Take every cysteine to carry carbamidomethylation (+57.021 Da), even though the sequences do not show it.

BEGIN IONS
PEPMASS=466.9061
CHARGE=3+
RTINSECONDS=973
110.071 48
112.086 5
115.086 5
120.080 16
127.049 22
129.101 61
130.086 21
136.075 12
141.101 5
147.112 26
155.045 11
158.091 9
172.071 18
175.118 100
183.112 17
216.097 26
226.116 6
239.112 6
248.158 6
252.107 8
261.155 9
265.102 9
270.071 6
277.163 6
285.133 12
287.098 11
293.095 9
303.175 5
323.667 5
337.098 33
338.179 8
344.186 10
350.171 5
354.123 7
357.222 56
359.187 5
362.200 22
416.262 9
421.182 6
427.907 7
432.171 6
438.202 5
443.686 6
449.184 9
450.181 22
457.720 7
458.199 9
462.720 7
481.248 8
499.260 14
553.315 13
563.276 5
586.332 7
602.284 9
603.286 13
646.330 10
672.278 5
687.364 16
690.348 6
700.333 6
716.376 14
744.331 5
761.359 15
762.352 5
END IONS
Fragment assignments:
m/z 147.112: y1+ +K
m/z 248.158: y2+ +T
m/z 687.364: y6+
m/z 344.186: y6++
m/z 481.248: y8++ +HH
m/z 462.720: b8++
m/z 129.101: y1-H2O+
m/z 130.086: y1-NH3+
m/z 359.187: y3-NH3+
m/z 183.112: a2+
m/z 110.071: imm(H)
Match: (-18.01)-EVINHHPDVQTK, probability 35%
Precursor neutral mass: 1397.696 Da

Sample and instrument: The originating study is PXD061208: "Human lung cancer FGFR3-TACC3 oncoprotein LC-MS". Sample origin: Homo sapiens. Conditions of this sample: strain: A549; material: cell lysate immunoprecipitate; extract: anti-FLAG immunoprecipitation. The proteins had been digested by trypsin. Peptides were fragmented with HCD and the spectra were recorded on Orbitrap Exploris 480.